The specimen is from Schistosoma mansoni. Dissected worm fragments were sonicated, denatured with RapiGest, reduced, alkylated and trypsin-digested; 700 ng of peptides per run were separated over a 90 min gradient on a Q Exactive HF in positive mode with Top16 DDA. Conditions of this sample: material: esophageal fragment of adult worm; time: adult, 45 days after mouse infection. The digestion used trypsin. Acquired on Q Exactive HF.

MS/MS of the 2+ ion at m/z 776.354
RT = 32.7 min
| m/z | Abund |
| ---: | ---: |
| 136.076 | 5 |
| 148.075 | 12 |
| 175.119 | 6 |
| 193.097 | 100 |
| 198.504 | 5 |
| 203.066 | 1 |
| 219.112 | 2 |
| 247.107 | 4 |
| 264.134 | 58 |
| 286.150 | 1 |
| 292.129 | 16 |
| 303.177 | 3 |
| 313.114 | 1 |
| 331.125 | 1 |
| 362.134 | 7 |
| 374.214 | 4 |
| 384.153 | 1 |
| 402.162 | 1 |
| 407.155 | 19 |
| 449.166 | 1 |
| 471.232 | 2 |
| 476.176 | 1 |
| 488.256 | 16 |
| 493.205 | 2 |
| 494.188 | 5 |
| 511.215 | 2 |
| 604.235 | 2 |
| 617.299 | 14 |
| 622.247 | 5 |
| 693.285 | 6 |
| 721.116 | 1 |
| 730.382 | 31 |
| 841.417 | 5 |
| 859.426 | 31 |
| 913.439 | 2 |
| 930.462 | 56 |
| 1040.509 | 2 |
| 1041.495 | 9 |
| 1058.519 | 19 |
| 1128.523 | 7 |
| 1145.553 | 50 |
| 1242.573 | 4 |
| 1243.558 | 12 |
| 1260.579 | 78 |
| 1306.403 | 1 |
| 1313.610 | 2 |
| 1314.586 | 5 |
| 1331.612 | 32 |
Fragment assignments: y1 +R = 175.12; y2 +Q = 303.18; y3 +A = 374.21; y4 +N = 488.26; y5 +E = 617.30; y6 +L = 730.38; y7 +E = 859.43; y8 +A = 930.46; y9 +Q = 1058.52; y10 +S = 1145.55; y11 +D = 1260.58; y12 +A = 1331.61; b2 +(cam)-YA = 292.13; b3 +D = 407.16; b4 +S = 494.19; b5 +Q = 622.25; b6 +A = 693.29; y2-NH3 = 286.15; y4-NH3 = 471.23; y7-H2O = 841.42; y8-NH3 = 913.44; y9-H2O = 1040.51; y9-NH3 = 1041.50; y10-NH3 = 1128.52; y11-H2O = 1242.57; y11-NH3 = 1243.56; y12-H2O = 1313.61; y12-NH3 = 1314.59; b4-H2O = 476.18; b5-H2O = 604.24; a1 = 193.10; a2 = 264.13; DS internal = 203.07; DSQ-H2O internal = 313.11; DSQ internal = 331.13; ADSQ internal = 402.16; Y immonium = 136.08
Proposed peptide: (cam)-YADSQAELENAQR [more likely than not]
Precursor neutral mass: 1550.693 Da